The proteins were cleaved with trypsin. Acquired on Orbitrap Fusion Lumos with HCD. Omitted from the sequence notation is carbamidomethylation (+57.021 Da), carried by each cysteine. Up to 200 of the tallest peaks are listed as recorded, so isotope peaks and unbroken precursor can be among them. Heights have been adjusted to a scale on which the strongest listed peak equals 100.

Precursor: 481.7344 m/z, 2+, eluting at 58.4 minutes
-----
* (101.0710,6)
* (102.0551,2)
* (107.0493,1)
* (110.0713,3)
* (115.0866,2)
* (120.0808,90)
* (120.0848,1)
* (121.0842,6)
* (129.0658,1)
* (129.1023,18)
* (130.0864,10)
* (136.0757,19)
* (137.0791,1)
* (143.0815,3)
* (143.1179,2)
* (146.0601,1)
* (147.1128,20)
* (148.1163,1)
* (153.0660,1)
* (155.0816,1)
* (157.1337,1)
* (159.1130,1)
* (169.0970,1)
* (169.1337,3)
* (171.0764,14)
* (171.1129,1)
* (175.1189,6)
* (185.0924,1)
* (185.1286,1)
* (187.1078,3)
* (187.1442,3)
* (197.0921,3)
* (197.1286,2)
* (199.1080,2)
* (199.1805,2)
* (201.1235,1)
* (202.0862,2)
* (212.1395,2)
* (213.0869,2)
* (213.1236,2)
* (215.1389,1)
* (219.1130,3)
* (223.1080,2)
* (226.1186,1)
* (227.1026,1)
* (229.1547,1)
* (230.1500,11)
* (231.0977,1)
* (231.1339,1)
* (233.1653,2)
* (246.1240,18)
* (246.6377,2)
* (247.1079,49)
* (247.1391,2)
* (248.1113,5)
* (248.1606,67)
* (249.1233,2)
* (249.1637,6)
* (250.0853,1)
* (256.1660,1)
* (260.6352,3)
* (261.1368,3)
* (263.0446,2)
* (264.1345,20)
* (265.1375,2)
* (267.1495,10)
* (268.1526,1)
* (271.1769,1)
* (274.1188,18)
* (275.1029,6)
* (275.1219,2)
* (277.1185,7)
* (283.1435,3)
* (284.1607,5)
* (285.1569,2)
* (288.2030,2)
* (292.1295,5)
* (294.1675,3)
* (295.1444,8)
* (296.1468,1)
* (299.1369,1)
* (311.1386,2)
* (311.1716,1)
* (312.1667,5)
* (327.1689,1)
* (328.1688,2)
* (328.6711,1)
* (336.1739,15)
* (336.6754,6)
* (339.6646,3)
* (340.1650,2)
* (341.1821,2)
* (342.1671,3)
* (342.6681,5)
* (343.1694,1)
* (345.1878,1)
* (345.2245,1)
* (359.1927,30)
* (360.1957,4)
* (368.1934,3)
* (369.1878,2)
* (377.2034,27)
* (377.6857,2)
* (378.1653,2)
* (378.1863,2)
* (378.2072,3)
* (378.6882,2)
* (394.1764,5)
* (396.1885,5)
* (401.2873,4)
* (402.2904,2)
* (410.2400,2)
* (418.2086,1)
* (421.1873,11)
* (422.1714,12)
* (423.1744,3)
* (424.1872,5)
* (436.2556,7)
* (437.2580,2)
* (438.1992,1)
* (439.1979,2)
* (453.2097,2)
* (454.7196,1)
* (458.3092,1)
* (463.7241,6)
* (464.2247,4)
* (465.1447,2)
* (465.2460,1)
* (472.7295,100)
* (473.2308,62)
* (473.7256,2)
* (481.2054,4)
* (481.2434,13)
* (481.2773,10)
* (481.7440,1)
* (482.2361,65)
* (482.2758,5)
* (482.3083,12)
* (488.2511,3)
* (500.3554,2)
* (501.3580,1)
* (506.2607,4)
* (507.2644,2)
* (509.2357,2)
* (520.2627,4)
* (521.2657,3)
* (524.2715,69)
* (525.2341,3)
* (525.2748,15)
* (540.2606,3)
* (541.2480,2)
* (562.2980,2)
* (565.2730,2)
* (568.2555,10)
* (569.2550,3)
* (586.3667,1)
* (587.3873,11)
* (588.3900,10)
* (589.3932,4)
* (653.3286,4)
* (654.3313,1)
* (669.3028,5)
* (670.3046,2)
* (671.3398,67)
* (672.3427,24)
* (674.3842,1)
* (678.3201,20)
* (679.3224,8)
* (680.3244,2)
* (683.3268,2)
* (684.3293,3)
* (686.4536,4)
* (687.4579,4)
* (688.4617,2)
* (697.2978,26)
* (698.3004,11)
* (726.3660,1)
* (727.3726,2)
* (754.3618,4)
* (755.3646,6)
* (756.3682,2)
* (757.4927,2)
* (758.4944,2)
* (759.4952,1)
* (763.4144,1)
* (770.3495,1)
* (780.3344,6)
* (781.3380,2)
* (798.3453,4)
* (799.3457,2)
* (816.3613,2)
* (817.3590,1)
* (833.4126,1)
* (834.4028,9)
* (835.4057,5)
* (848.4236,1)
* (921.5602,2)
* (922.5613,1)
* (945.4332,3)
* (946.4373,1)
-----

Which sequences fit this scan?
#1 QYFFETK - 99%

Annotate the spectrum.
y1 at 147.11, y2 at 248.16, y3 at 377.20, y4 at 524.27, y5 at 671.34, y5++ at 336.17, y6 at 834.40, b2 at 292.13, b3 at 439.20, b6 at 816.36, y1-H2O at 129.10, y1-NH3 at 130.09, y2-H2O at 230.15, y2-NH3 at 231.13, y3-H2O at 359.19, y4-H2O at 506.26, y5-H2O at 653.33, y5-H2O++ at 327.17, b2-H2O at 274.12, b2-NH3 at 275.10, b3-H2O at 421.19, b3-NH3 at 422.17, b4-H2O at 568.26, b5-H2O at 697.30, b6-H2O at 798.35, a1 at 101.07, a2 at 264.13, prec-H2O++ at 472.73, internal-ET-H2O at 213.09, internal-ET at 231.10, internal-FE-CO at 249.12, internal-FF-CO at 267.15, internal-FE at 277.12, internal-YF-CO at 283.14, internal-FF at 295.14, internal-YF at 311.14, internal-FET at 378.17, internal-FFE at 424.19, internal-FFET at 525.23, E immonium at 102.06, F immonium at 120.08, Y immonium at 136.08, F immonium 13C at 121.08, Y immonium 13C at 137.08, y1 13C at 148.12, y2 13C at 249.16, a2 13C at 265.14, internal-FF-CO 13C at 268.15, b2-H2O 13C at 275.12, internal-FF 13C at 296.15, y5++ 13C at 336.68, y3-H2O 13C at 360.20, b3-NH3 13C at 423.17, prec-H2O++ 13C at 473.23, y4-H2O 13C at 507.26, y4 13C at 525.27, b4-H2O 13C at 569.26, y5-H2O 13C at 654.33, y5 13C at 672.34, b5-H2O 13C at 698.30, b6-H2O 13C at 799.35, b6 13C at 817.36, y6 13C at 835.41

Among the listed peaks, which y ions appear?
y1, y2, y3, y4, y5 and y6.

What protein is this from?
Beta-nerve growth factor (NGF, P01138), residues 172 to 178.

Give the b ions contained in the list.
b2, b3 and b6.

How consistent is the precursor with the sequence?
Calc. m/z 481.7345, error -0.3 ppm.